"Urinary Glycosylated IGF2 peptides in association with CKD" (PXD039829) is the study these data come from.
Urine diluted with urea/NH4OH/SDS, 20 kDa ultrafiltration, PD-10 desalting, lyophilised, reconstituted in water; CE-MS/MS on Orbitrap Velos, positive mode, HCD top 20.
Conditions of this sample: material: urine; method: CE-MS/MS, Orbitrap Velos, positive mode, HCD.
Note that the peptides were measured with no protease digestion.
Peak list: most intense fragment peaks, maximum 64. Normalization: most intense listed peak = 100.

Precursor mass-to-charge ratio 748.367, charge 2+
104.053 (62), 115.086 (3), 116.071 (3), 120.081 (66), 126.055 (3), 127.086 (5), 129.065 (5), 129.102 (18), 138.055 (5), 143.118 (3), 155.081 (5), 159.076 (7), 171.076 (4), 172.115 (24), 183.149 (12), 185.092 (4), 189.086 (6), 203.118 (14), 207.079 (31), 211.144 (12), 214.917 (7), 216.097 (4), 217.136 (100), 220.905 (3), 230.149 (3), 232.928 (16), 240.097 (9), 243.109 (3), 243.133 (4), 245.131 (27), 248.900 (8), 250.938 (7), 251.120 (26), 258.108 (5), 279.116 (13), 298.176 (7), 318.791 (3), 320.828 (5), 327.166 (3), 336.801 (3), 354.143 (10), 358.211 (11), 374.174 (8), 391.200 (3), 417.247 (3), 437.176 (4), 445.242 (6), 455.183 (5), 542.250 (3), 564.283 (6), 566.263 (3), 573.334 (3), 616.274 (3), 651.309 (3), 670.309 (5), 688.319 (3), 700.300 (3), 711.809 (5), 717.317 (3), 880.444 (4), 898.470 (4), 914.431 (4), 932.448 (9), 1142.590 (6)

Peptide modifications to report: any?
Modifications to report: none.

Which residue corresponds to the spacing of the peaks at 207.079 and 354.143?
The residue matching the gap of 147.064 is phenylalanine (F), residue mass 147.068.

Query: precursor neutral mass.
1494.719 Da, the result of (m/z minus 1.00728) times 2.

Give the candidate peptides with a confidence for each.
- MIEQNTKSPLFMG 99%

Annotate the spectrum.
104.053 = imm(M); 120.081 = imm(F); 183.149 = int(PL-CO); 185.092 = int(SP); 207.079 = y2; 211.144 = int(PL); 216.097 = int(NT); 217.136 = a2; 230.149 = int(TK); 240.097 = int(EQ-H2O); 243.109 = int(QN); 243.133 = int(IE); 245.131 = b2; 251.120 = int(FM-CO); 258.108 = int(EQ); 279.116 = int(FM); 298.176 = int(SPL); 354.143 = y3; 358.211 = int(PLF); 374.174 = b3; 445.242 = int(SPLF); 564.283 = y5; 616.274 = b5; 651.309 = y6; 700.300 = b6-NH3; 717.317 = b6; 914.431 = b8-H2O; 932.448 = b8; 1142.590 = b10